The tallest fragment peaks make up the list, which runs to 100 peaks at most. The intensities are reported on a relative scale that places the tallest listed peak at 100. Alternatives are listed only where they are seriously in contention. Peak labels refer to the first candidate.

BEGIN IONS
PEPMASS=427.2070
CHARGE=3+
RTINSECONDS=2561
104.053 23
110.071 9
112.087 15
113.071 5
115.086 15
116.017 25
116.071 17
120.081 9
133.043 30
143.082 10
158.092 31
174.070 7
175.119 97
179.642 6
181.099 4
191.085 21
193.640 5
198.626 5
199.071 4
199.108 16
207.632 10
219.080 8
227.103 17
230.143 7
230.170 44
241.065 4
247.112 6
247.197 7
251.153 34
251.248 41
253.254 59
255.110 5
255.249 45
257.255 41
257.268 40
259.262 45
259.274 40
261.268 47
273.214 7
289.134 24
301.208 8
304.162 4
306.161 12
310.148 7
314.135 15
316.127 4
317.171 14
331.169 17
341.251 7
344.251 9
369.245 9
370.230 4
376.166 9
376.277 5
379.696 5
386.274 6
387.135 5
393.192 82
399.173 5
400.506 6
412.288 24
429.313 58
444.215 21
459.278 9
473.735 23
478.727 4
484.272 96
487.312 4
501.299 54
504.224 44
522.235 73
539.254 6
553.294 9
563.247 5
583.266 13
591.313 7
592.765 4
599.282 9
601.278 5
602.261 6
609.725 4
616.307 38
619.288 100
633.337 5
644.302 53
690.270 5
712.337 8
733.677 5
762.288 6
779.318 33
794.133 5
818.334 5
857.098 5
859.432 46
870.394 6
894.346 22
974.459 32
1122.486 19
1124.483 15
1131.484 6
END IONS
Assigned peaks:
ion	m/z
y1	175.12
y2	306.16
y3	393.19
y4	522.24
y5	619.29
y5++	310.15
y6	779.32
y7	894.35
b1	386.27
b1++	193.64
b2	501.30
b2++	251.15
b3++	331.17
b4++	379.70
b5++	444.22
b6	974.46
y1-NH3	158.09
y2-NH3	289.13
y3-NH3	376.17
y4-H2O	504.22
y5-H2O	601.28
y5-NH3	602.26
y6-NH3	762.29
b2-NH3	484.27
b3-NH3	644.30
b5-NH3	870.39
b6-H2O++	478.73
a3	633.34
internal SM-CO	191.09
internal PE-CO	199.11
internal SM	219.08
internal PE	227.10
internal PES	314.14
internal C(cam)PE	387.14
Imm-M	104.05
Imm-R-NH3	112.09
Imm-C(cam)	133.04
tag ion	230.17
Possible peptides: {"(tmt)-RDC(cam)PESMR": 0.99}
PTMs: a TMT 6/10/11-plex tag on the N-terminus and carbamidomethylation on C3; Molecular formula: C47[13C]4H87N16[15N]O17S2; Precursor error: -1.6 ppm; Cleavages seen: 7 of 7; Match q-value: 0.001; Taxon: Mytilus galloprovincialis; Observed mass: 1278.599 Da

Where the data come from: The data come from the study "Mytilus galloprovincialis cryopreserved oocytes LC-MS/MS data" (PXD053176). Material from Mytilus galloprovincialis was analysed. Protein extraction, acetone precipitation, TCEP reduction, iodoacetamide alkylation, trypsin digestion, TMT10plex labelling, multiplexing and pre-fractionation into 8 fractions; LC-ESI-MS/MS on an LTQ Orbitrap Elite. Sample conditions: material: oocytes; multiplexed conditions: seawater control, DMSO 1.5 M, ethylene glycol 1.5 M, each cryoprotectant with flash freezing or monitored slow freezing; fraction: 1. Cleavage enzyme: trypsin. Instrument for these spectra: LTQ Orbitrap Elite.